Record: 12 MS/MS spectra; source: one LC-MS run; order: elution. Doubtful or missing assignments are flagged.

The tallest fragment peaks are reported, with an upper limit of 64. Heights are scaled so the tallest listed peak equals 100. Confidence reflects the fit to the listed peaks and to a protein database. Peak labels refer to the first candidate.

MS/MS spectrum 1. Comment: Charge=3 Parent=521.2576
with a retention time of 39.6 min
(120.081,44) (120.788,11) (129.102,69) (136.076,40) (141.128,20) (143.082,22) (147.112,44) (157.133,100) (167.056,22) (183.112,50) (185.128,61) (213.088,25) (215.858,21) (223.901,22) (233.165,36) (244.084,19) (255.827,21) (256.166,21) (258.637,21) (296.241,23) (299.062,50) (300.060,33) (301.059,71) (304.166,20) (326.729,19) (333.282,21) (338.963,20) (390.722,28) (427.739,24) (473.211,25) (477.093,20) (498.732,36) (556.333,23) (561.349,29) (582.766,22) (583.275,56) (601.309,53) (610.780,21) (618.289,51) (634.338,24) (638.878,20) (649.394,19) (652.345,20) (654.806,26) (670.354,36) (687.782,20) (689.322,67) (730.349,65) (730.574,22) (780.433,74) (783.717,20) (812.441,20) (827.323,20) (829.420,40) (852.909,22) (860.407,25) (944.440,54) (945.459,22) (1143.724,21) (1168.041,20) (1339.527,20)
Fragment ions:
| m/z | ion |
|---|---|
| 473.21 | y4 |
| 601.31 | y5 |
| 730.35 | y6 |
| 829.42 | y7 |
| 944.44 | y8 |
| 582.77 | y10 2+ |
| 618.29 | y11 2+ |
| 689.32 | y13 2+ |
| 185.13 | b2 |
| 256.17 | b3 |
| 157.13 | a2 |
| 136.08 | imm Y |
Best candidate: ALAAAGYDVEKNN(-17.03)SR [less likely, 35%] or ALAAAGYDVEKN(-17.03)NSR [less likely, 35%]
Positional isomers that this scan does not fully resolve.

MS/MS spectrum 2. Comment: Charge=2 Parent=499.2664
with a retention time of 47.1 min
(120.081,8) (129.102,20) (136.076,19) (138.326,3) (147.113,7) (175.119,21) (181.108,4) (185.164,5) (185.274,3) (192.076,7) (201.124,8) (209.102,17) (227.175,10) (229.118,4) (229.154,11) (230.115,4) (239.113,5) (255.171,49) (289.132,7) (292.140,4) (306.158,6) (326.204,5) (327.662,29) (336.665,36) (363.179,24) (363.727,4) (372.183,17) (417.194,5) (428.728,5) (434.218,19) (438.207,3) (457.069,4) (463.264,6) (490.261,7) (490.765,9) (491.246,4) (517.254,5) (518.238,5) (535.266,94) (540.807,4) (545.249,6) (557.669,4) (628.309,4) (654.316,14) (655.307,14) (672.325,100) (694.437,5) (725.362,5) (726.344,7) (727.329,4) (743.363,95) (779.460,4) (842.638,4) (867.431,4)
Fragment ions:
| m/z | ion |
|---|---|
| 175.12 | y1 |
| 306.16 | y2 |
| 434.22 | y3 |
| 535.27 | y4 |
| 672.33 | y5 |
| 336.67 | y5 2+ |
| 743.36 | y6 |
| 372.18 | y6 2+ |
| 428.73 | y7 2+ |
| 255.17 | b2 |
| 326.20 | b3 |
| 463.26 | b4 |
| 289.13 | y2-NH3 |
| 417.19 | y3-NH3 |
| 517.25 | y4-H2O |
| 518.24 | y4-NH3 |
| 654.32 | y5-H2O |
| 327.66 | y5-H2O 2+ |
| 363.18 | y6-H2O 2+ |
| 227.18 | a2 |
| 490.26 | precursor-H2O 2+ |
| 181.11 | int AH-CO |
| 209.10 | int AH |
| 230.12 | int TQ |
| 239.11 | int HT |
| 438.21 | int AHTQ |
| 490.77 | precursor-H2O 2+ isotope |
Best candidate: (+27.99)-IIAHTQMR [highly likely, 90%]
Matched intensity: 77%
Bond coverage: 7 of 7
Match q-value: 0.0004

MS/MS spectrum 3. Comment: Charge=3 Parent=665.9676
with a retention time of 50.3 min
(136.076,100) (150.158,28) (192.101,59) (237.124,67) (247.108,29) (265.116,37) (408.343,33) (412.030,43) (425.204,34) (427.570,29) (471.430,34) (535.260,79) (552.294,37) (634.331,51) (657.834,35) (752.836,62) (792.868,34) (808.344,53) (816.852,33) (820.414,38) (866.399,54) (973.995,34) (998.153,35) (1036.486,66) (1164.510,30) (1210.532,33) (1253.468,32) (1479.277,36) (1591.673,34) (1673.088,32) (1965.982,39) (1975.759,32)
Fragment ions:
| m/z | ion |
|---|---|
| 535.26 | y4 |
| 634.33 | y5 |
| 820.41 | y6 |
| 1036.49 | y8 |
| 752.84 | y12 2+ |
| 816.85 | y13 2+ |
| 866.40 | y14 2+ |
| 265.12 | b2 |
| 808.34 | y13-NH3 2+ |
| 247.11 | b2-H2O |
| 237.12 | a2 |
| 136.08 | imm Y |
Best candidate: YTVQDESHSEWVSC(+57.02)VR(+14.02) [about even, 40%]

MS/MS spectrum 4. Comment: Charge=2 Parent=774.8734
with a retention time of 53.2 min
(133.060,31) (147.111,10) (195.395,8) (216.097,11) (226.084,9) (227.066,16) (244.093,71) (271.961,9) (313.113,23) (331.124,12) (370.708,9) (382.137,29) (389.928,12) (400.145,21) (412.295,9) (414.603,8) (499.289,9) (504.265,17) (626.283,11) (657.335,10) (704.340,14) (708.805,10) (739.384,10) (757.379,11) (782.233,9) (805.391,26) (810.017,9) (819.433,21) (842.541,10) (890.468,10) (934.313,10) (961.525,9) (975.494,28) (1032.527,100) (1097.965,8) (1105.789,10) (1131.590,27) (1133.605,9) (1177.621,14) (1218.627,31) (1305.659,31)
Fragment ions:
| m/z | ion |
|---|---|
| 147.11 | y1 |
| 504.27 | y4 |
| 704.34 | y6 |
| 805.39 | y7 |
| 975.49 | y9 |
| 1032.53 | y10 |
| 1131.59 | y11 |
| 1218.63 | y12 |
| 1305.66 | y13 |
| 244.09 | b2 |
| 331.12 | b3 |
| 226.08 | b2-H2O |
| 227.07 | b2-NH3 |
| 313.11 | b3-H2O |
| 400.15 | b4-H2O |
| 216.10 | a2 |
Best candidate: DQSSVGGLTAEDIEK [almost certain, 99%]
Matched intensity: 60%
Bond coverage: 9 of 14
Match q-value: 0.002

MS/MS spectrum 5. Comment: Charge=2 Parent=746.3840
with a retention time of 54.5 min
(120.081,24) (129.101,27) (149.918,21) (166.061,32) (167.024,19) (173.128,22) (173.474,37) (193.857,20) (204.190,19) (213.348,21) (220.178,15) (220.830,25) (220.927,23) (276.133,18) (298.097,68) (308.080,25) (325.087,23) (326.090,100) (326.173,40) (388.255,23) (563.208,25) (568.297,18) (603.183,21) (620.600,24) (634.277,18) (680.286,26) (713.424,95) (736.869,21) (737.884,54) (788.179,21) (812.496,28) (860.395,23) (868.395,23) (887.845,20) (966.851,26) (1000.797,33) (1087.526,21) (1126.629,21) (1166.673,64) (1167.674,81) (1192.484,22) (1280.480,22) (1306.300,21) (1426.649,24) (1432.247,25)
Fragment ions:
| m/z | ion |
|---|---|
| 388.26 | y3 |
| 713.42 | y6 |
| 812.50 | y7 |
| 1166.67 | y11 |
| 166.06 | b1 |
| 326.09 | b2 |
| 680.29 | b6 |
| 129.10 | y1-H2O |
| 308.08 | b2-H2O |
| 563.21 | b5-H2O |
| 298.10 | a2 |
| 737.88 | precursor-NH3 2+ |
| 326.17 | int PVE |
| 1167.67 | y11 isotope |
Best candidate: (+27.99)-HC(+57.02)PSAVVPVELQK [less likely, 35%]

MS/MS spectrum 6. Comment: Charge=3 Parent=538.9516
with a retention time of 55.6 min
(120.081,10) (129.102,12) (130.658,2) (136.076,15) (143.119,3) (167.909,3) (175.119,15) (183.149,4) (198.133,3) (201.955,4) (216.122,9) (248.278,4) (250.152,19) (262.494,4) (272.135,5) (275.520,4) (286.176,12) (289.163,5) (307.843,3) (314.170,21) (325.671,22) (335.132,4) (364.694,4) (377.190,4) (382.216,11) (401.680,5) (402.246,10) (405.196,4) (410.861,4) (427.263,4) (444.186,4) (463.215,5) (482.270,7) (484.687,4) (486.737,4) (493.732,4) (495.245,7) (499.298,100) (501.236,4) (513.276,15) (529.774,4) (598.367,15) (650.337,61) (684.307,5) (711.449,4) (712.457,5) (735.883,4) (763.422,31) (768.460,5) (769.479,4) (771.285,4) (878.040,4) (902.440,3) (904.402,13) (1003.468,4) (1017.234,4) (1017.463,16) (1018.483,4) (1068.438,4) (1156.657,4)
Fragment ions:
| m/z | ion |
|---|---|
| 175.12 | y1 |
| 289.16 | y2 |
| 402.25 | y3 |
| 499.30 | y4 |
| 250.15 | y4 2+ |
| 598.37 | y5 |
| 711.45 | y6 |
| 684.31 | b5 |
| 904.40 | b7 |
| 1017.46 | b8 |
| 272.14 | y2-NH3 |
| 482.27 | y4-NH3 |
| 444.19 | b7-NH3 2+ |
| 335.13 | int NYG |
| 120.08 | imm F |
| 136.08 | imm Y |
Best candidate: (+27.99)-FKHENYGLVPLNR [more likely than not, 80%] or FK(+27.99)HENYGLVPLNR [less likely, 5%]
Positional isomers that this scan does not fully resolve.

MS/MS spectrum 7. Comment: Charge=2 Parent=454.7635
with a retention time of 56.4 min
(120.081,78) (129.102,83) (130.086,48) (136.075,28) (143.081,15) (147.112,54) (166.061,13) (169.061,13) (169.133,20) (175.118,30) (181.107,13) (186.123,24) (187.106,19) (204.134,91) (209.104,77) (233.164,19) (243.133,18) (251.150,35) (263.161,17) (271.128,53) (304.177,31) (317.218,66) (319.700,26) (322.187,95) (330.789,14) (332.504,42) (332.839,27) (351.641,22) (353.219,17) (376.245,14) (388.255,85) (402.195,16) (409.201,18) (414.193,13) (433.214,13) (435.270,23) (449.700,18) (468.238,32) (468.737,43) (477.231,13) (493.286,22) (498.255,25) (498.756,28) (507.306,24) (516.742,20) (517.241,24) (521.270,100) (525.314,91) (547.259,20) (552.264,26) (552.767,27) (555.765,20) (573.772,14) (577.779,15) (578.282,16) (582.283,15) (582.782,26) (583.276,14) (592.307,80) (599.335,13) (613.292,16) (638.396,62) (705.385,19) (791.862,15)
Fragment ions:
| m/z | ion |
|---|---|
| 147.11 | y1 |
| 204.13 | y2 |
| 317.22 | y3 |
| 388.26 | y4 |
| 525.31 | y5 |
| 263.16 | y5 2+ |
| 638.40 | y6 |
| 319.70 | y6 2+ |
| 376.25 | y7 2+ |
| 271.13 | b2 |
| 521.27 | b4 |
| 592.31 | b5 |
| 705.39 | b6 |
| 129.10 | y1-H2O |
| 130.09 | y1-NH3 |
| 186.12 | y2-H2O |
| 187.11 | y2-NH3 |
| 243.13 | a2 |
| 322.19 | int LHA |
| 435.27 | int ILHA |
Best candidate: (+27.99)-EILHAIGK [highly likely, 90%]
Matched intensity: 51%
Bond coverage: 7 of 7
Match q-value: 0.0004

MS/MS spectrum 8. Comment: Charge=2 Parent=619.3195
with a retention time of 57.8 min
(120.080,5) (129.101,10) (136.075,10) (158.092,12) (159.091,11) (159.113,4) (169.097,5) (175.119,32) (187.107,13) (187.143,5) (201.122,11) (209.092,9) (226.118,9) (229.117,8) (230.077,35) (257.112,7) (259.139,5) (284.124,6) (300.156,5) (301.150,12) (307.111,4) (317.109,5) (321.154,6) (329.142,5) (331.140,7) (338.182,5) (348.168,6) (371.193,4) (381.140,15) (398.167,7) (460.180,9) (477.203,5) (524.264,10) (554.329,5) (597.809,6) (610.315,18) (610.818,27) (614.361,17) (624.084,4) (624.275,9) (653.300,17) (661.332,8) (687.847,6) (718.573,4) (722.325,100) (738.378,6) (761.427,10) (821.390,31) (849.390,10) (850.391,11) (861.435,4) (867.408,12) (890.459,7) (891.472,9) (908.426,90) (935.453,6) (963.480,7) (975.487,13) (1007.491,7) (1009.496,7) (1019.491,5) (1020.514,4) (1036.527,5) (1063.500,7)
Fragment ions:
| m/z | ion |
|---|---|
| 175.12 | y1 |
| 614.36 | y5 |
| 761.43 | y6 |
| 890.46 | y7 |
| 348.17 | b2 |
| 477.20 | b3 |
| 624.28 | b4 |
| 849.39 | b6 |
| 1063.50 | b8 |
| 158.09 | y1-NH3 |
| 259.14 | y2-NH3 |
| 331.14 | b2-NH3 |
| 460.18 | b3-NH3 |
| 821.39 | a6 |
| 610.32 | precursor-H2O 2+ |
| 610.82 | precursor-NH3 2+ |
| 120.08 | imm F |
| 136.08 | imm Y |
| 850.39 | b6 isotope |
Best candidate: (+27.99)-YREFPQLTR [more likely than not, 75%]

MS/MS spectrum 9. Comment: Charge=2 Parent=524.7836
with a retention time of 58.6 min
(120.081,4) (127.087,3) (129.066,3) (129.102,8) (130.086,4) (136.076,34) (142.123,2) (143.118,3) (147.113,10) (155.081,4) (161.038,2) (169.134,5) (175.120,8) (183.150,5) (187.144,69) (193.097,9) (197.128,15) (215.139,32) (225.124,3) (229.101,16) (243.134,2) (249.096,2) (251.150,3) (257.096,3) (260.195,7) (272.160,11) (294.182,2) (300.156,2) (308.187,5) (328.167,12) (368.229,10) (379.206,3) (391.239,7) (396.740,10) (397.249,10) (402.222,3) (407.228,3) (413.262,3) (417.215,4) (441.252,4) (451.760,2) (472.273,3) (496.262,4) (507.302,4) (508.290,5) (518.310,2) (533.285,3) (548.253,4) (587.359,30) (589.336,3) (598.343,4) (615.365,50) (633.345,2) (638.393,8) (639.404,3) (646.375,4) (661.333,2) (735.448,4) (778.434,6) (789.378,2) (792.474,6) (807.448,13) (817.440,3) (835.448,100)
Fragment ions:
| m/z | ion |
|---|---|
| 147.11 | y1 |
| 260.20 | y2 |
| 397.25 | y3 |
| 638.39 | y5 |
| 735.45 | y6 |
| 368.23 | y6 2+ |
| 792.47 | y7 |
| 396.74 | y7 2+ |
| 257.10 | b2 |
| 789.38 | b7 |
| 129.10 | y1-H2O |
| 130.09 | y1-NH3 |
| 507.30 | y4-H2O |
| 508.29 | y4-NH3 |
| 229.10 | a2 |
Best candidate: C(+39.99)IGPIQHLK [more likely than not, 75%]

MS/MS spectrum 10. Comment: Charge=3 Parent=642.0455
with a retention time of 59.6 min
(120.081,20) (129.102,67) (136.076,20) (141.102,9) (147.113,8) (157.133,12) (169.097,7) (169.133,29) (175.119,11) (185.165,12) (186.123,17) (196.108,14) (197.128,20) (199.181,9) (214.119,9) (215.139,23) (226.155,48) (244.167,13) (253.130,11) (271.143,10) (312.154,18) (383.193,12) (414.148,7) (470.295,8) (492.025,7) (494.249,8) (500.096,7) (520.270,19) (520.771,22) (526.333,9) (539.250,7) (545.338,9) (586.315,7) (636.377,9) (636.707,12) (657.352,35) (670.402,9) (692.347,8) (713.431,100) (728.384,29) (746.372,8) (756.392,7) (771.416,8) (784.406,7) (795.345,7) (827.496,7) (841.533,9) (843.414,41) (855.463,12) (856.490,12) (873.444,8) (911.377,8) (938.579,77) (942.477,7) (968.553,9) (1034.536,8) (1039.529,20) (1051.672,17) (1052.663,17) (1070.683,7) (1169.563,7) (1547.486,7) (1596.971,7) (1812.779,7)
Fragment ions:
| m/z | ion |
|---|---|
| 175.12 | y1 |
| 545.34 | y5 |
| 713.43 | y7 |
| 841.53 | y8 |
| 938.58 | y9 |
| 1051.67 | y10 |
| 526.33 | y10 2+ |
| 827.50 | y16 2+ |
| 214.12 | b2 |
| 271.14 | b3 |
| 136.08 | b3 2+ |
| 586.32 | b6 |
| 196.11 | b2-H2O |
| 253.13 | b3-H2O |
| 756.39 | b8-H2O |
| 855.46 | b9-H2O |
| 968.55 | b10-H2O |
| 186.12 | a2 |
| 636.38 | precursor-NH3 3+ |
| 636.71 | precursor-NH3 3+ isotope |
Best candidate: (+27.99)-GKGTTITSVLPKPALVASR [more likely than not, 80%]

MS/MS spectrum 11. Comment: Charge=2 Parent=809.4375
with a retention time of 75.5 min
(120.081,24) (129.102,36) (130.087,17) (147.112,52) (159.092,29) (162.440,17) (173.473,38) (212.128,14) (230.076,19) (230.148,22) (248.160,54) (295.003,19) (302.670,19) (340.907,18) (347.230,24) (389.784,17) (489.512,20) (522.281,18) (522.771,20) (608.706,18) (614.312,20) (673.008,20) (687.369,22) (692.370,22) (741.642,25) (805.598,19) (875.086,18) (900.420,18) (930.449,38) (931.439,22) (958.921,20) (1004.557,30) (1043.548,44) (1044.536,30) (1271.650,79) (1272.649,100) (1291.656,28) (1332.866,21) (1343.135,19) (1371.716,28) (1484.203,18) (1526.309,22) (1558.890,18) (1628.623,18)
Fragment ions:
| m/z | ion |
|---|---|
| 147.11 | y1 |
| 248.16 | y2 |
| 347.23 | y3 |
| 930.45 | b8 |
| 1043.55 | b9 |
| 522.28 | b9 2+ |
| 1271.65 | b11 |
| 129.10 | y1-H2O |
| 130.09 | y1-NH3 |
| 230.15 | y2-H2O |
| 1272.65 | b11 isotope |
Best candidate: (+27.99)-TSDRLETVILDVTK [less likely, 30%]

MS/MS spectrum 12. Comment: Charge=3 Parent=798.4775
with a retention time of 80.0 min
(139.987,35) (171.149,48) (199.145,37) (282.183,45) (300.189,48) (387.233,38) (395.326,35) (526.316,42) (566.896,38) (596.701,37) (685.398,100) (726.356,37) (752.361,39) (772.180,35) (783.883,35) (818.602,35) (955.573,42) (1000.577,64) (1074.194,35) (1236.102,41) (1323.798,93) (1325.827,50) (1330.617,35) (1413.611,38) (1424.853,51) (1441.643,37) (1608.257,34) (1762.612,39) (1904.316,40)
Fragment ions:
| m/z | ion |
|---|---|
| 685.40 | y5 |
| 1000.58 | y8 |
| 1323.80 | y11 |
| 1424.85 | y12 |
| 955.57 | y17 2+ |
| 199.15 | b2 |
| 300.19 | b3 |
| 282.18 | b3-H2O |
| 171.15 | a2 |
Best candidate: VVTIAPGLFATPLLTTLPEK(+57.02)VR [less likely, 30%] or VVTIAPGLFATPLLTTLPE(+57.02)KVR [less likely, 10%]
Positional isomers that this scan does not fully resolve.

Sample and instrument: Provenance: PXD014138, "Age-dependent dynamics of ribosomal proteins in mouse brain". In terms of species, the sample is from Mus musculus. Sample details: strain: CD-1 IGS. The digest was prepared with trypsin. The instrument used was Orbitrap Fusion.